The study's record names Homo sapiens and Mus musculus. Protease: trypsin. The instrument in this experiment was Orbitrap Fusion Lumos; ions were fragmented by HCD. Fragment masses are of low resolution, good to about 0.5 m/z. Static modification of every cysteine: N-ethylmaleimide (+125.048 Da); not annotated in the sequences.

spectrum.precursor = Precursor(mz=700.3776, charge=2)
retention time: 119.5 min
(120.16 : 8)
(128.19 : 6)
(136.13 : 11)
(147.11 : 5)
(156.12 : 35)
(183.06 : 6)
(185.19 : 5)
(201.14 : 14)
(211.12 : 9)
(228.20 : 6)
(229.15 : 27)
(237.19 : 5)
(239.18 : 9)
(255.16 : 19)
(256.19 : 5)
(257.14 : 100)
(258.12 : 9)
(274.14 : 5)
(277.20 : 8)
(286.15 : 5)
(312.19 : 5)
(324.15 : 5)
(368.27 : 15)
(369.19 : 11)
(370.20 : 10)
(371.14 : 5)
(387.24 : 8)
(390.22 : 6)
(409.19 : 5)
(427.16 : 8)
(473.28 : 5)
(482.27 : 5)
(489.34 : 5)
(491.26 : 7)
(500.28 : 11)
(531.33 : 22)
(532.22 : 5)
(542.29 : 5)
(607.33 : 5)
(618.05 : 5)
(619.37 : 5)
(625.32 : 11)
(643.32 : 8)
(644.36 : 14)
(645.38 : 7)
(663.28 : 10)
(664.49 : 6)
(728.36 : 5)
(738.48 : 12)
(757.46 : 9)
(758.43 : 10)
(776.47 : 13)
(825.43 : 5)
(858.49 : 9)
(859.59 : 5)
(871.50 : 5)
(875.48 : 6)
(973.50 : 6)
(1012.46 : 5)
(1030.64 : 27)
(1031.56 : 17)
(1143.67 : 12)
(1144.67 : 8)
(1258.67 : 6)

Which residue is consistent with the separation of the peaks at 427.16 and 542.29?
Measured gap 115.13 versus residue mass 115.03: a match to aspartate (D).

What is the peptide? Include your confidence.
  [+42.0106]-VDIGDTIIYLVH 0.85

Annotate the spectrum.
136.13	imm. Y
156.12	y_1
229.15	a_2
237.19	y_2-H2O
239.18	b_2-H2O
255.16	y_2
257.14	b_2
368.27	y_3
370.20	b_3
409.19	b_4-H2O
427.16	b_4
531.33	y_4
532.22	y_4 13C
542.29	b_5
625.32	b_6-H2O
643.32	b_6
644.36	y_5
645.38	y_5 13C
728.36	a_7
738.48	b_7-H2O
757.46	y_6
858.49	y_7
859.59	y_7 13C
973.50	y_8
1030.64	y_9
1031.56	y_9 13C
1143.67	y_10
1144.67	y_10 13C
1258.67	y_11

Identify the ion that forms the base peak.
m/z 257.14 corresponds to b_2, i.e. the first 2 residues (VD), charge 1+.